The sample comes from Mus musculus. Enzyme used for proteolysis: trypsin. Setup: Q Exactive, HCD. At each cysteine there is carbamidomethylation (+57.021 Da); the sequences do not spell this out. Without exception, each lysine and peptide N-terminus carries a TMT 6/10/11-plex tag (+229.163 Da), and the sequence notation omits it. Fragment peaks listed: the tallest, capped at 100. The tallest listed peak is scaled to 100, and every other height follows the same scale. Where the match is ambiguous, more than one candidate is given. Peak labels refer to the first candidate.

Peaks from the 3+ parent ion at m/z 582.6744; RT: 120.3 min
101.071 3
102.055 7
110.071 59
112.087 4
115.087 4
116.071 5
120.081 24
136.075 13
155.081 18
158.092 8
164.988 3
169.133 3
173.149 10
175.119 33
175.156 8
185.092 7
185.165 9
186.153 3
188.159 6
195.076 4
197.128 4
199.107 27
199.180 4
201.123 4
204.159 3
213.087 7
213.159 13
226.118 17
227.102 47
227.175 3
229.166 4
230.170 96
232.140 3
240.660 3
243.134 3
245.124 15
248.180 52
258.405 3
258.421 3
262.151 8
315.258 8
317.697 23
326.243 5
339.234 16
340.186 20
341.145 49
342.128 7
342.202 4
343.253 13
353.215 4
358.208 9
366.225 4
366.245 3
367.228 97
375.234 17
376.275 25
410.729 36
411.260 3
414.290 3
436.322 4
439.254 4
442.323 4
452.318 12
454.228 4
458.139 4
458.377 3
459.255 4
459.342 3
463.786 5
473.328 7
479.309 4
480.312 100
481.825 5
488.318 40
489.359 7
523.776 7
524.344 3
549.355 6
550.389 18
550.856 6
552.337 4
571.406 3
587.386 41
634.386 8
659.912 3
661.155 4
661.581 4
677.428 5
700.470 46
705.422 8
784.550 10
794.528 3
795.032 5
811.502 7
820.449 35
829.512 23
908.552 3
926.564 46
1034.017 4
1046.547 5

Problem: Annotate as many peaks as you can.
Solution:
- 480.312: b2
- 367.228: b1
- 230.170: cleaved tag
- 110.071: Imm-H
- 341.145: internal PGAD
- 227.102: internal PE
- 700.470: y6
- 926.564: y8
- 587.386: y5
- 488.318: y4
- 410.729: b6^2+
- 820.449: b6
- 175.119: y1
- 199.107: internal PE-28
- 317.697: b4^2+
- 829.512: y7
- 340.186: internal PEL
- 155.081: internal PG
- 375.234: y3
- 226.118: internal PGA
- 339.234: a1
- 245.124: y2-17
- 213.159: internal LV
- 452.318: a2
- 358.208: y3-17
- 185.165: internal LV-28
- 705.422: b5
- 158.092: y1-17
- 634.386: b4
- 262.151: y2
- 342.128: internal DPE
- 102.055: Imm-E
- 213.087: internal DP
- 523.776: b8^2+
- 185.092: internal DP-28
- 811.502: y7-18
- 677.428: a5
- 326.243: internal LVL
- 1046.547: b8
- 463.786: y8^2+
- 439.254: internal PELV
- 201.123: internal LS
- 199.180: internal LL-28
- 353.215: b5^2+
- 112.087: Imm-R-17
- 459.255: b7^2+
- 552.337: internal PELVL
- 342.202: internal ELV
- 227.175: internal LL
- 243.134: internal EL
- 908.552: y8-18
- 240.660: b2^2+

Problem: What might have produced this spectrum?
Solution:
1. HLPGADPELVLLSR: confident

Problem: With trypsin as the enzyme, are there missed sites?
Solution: Missed sites: 0.

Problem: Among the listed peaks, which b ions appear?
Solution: b1, b2, b4, b5, b6, b7 and b8.

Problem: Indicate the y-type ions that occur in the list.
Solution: y1, y2, y3, y4, y5, y6, y7 and y8.